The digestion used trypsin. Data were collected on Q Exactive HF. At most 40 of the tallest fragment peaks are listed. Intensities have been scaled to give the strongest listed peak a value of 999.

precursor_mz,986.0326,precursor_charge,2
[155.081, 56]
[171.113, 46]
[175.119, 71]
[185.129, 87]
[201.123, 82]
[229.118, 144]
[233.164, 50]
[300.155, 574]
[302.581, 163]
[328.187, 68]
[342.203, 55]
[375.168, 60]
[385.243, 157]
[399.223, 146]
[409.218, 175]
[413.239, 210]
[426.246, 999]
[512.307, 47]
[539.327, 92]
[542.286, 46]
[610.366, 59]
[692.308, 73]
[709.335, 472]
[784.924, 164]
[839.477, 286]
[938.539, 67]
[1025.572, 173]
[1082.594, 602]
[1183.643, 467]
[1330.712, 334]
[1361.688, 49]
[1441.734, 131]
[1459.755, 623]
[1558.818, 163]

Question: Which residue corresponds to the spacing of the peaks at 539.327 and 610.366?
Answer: Difference 71.039, in line with alanine (A) (residue mass 71.037).

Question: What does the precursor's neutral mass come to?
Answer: Multiplying (m/z − 1.00728) by 2 gives a neutral mass of 1970.051 Da.

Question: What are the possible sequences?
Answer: ALDLVEFTGSVTQAIPGPR
Certainty: confident
Other contenders: none

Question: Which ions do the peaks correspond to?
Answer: y1 (175.119) | y4 (426.246) | y5 (539.327) | y6 (610.366) | y8 (839.477) | y9 (938.539) | y10 (1025.572) | y11 (1082.594) | y12 (1183.643) | y13 (1330.712) | y14 (1459.755) | y15 (1558.818) | b2 (185.129) | b3 (300.155) | b4 (413.239) | b5 (512.307) | b13 (1361.688) | y4-NH3 (409.218) | y14-H2O (1441.734) | a4 (385.243) | PG internal (155.081) | VT internal (201.123) | LD internal (229.118) | DLV internal (328.187) | LDL internal (342.203)

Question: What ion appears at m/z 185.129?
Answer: The ion b2 gives the peak at m/z 185.129; it corresponds to the first 2 residues (AL), charge 1+.

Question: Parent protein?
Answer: Armadillo-like repeats domain-containing protein (KK1_032650, A0A151RTB2), residues 80 to 98.